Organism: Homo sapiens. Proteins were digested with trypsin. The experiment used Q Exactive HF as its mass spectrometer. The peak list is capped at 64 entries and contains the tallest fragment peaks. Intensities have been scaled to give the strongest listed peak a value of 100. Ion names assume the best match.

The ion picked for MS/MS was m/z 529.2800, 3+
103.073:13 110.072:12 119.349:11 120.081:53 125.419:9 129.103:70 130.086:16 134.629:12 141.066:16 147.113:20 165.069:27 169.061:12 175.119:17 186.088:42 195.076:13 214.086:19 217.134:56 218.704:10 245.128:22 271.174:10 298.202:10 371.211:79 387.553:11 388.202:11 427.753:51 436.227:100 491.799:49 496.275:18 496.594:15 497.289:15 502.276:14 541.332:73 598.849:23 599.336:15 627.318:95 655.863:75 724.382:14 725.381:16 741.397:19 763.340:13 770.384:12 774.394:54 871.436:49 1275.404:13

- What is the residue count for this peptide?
  13 residues long.

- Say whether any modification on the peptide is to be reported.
  Yes. Mods: oxidation on M1.

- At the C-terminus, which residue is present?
  Arginine, R.

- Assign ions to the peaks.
  y1 = 175.119, y6^2 = 371.211, y7^2 = 427.753, y8^2 = 491.799, y9^2 = 541.332, y10^2 = 598.849, y11^2 = 655.863, y6-NH3 = 724.382

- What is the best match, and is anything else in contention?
    M(+15.99)QNDVKLPQGQRR	99%

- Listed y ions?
  y1, y6, y7, y8, y9, y10 and y11.